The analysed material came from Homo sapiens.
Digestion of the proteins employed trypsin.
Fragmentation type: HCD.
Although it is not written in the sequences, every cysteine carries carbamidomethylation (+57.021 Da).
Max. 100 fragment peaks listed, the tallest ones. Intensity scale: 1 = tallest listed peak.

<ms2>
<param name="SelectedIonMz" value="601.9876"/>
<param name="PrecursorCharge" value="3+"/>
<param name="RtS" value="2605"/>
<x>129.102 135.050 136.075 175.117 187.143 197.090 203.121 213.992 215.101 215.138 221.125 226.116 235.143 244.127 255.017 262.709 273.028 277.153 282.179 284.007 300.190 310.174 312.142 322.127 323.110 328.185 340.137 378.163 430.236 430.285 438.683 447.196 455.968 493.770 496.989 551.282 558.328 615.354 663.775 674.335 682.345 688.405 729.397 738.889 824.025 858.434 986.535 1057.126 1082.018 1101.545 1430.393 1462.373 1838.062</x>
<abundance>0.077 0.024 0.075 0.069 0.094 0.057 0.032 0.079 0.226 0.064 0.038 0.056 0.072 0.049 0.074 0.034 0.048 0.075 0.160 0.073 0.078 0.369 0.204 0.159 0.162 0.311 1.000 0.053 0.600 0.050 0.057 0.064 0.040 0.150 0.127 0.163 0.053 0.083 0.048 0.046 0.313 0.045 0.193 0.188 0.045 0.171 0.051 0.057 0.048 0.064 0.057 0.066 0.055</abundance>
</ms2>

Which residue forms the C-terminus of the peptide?
The residue is arginine (R).

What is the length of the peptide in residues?
16 amino acid residues.

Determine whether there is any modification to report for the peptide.
Yes. Modification list: acetylation on the N-terminus.

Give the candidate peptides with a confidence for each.
[Acetyl]-ATLIYVDKEIGEPGTR (90%)

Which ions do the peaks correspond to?
m/z 175.117: y1
m/z 430.236: y4
m/z 729.397: y7
m/z 858.434: y8
m/z 986.535: y9
m/z 493.770: y9 2+
m/z 1101.545: y10
m/z 551.282: y10 2+
m/z 682.345: y12 2+
m/z 738.889: y13 2+
m/z 215.101: b2
m/z 328.185: b3
m/z 197.090: b2-H2O
m/z 310.174: b3-H2O
m/z 300.190: a3
m/z 187.143: TL-CO internal
m/z 215.138: TL internal
m/z 244.127: DK internal
m/z 277.153: IY internal
m/z 378.163: YVD internal
m/z 136.075: imm Y

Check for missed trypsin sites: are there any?
Yes, 1: after K8.

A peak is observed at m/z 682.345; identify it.
Ion y12 2+ is the peak at m/z 682.345: the last 12 residues (YVDKEIGEPGTR), charge 2+.

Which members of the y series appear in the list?
y1, y4, y7, y8, y9, y10, y12 and y13.